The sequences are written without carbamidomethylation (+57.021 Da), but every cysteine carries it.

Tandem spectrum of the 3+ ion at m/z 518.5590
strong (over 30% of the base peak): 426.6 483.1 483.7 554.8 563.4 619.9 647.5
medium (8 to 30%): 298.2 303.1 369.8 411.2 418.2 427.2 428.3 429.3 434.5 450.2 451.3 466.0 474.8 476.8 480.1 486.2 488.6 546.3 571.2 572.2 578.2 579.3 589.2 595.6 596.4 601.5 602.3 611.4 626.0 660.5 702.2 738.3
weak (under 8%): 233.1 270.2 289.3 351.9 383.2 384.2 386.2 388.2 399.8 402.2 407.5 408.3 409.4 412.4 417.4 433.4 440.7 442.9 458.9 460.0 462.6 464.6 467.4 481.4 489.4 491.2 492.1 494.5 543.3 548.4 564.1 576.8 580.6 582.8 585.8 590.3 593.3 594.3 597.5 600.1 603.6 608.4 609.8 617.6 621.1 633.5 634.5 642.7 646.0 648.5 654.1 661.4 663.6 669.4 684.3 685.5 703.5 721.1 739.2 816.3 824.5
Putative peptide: EWLCLNCQM(+15.99)QR
Conf.: almost certain
PTMs: oxidation on M9; Theoretical neutral mass: 1552.6585 Da; Intensity explained: 40%; Backbone bonds with an ion: 8 of 10; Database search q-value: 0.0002; Precursor neutral mass: 1552.655 Da
Fragment ions:
b(2)-H2O: 298.2
y(2): 303.1
y(5)^2+: 369.8
b(3)-H2O: 411.2
y(6)^2+: 426.6
y(3): 450.2
y(3) M+1: 451.3
y(7)^2+: 483.1
b(7)^2+: 488.6
y(8)^2+: 563.4
b(4)-H2O: 571.2
b(4)-H2O M+1: 572.2
y(4): 578.2
y(4) M+1: 579.3
b(4): 589.2
y(9)^2+: 619.9
b(5): 702.2
y(5): 738.3
y(5) M+1: 739.2
b(6): 816.3

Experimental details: The study's record names Mus musculus and Rattus norvegicus. The sample: material: brain membrane fraction; treatment: affinity purification with anti-NRX1A; method: Orbitrap Elite, CID top10. Digested with trypsin. The spectra were recorded with CID fragmentation. The fragment scans are low resolution (about ±0.5 m/z).